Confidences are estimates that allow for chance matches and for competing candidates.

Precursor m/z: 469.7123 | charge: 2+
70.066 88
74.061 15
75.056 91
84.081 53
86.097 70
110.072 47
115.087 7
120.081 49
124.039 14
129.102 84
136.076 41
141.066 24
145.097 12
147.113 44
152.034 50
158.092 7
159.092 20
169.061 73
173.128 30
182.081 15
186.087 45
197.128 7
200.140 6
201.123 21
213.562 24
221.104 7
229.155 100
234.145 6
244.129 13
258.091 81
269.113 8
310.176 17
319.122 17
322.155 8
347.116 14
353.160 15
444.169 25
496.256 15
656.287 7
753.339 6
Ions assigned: y1 +K (147.113) | y2 +Y (310.176) | y3 +W (496.256) | y4 +C(cam) (656.287) | y5 +P (753.339) | b2 +GQ (186.087) | y1-18 (129.102) | b2-17 (169.061) | a2 (158.092) | int PC(cam)W (444.169) | imm P (70.066) | imm K-17 (84.081) | imm Y (136.076) | imm W (159.092)
Suggested sequence: GQPC(cam)WYK, probability 99%
Mods: carbamidomethylation on C4 | Formula: C43H59N11O11S | Precursor mass error: -1.7 ppm | Intensity explained: 41% | Cleavages seen: 5 of 6 | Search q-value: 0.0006 | Protein: Farnesyl pyrophosphate synthase (ERG20, P08524) | Residues: 111-117 | Order not shown by the fragments: G1-Q2

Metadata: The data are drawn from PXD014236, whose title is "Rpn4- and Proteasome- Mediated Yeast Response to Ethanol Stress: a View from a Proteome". The sample was obtained from Saccharomyces cerevisiae. Digestion enzyme: trypsin. Instrument of acquisition: Q Exactive HF.